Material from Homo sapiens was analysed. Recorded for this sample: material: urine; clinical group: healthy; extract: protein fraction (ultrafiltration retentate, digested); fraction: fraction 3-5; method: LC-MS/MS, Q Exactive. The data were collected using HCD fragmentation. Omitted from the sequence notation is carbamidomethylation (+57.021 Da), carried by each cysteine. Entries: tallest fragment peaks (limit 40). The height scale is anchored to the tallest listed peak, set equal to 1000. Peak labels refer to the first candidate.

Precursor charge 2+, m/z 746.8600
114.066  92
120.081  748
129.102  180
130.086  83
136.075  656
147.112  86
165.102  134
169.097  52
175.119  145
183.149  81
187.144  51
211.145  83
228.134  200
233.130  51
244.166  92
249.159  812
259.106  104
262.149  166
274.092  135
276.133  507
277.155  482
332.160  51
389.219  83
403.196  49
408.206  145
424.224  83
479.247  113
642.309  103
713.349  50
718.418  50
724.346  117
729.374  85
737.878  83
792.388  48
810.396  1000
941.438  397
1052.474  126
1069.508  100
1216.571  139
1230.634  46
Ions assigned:
147.112: y1 +K
408.206: y4 +SSS
479.247: y5 +A
642.309: y6 +Y
713.349: y7 +A
810.396: y8 +P
941.438: y9 +M
1069.508: y10 +Q
1216.571: y11 +F
277.155: b2 +YL
424.224: b3 +F
129.102: y1-H2O
130.086: y1-NH3
792.388: y8-H2O
1052.474: y10-NH3
249.159: a2
169.097: int(PA)
276.133: int(FQ)
332.160: int(PAY)
389.219: int(LFQ)
403.196: int(PAYA)
120.081: imm(F)
136.075: imm(Y)
Top candidate: YLFQMPAYASSSK (99%)
Molecular formula: C69H101N15O20S; Precursor mass error: -0.9 ppm; Bond coverage: 9 of 12; Residues whose order the peaks leave open: Y1-L2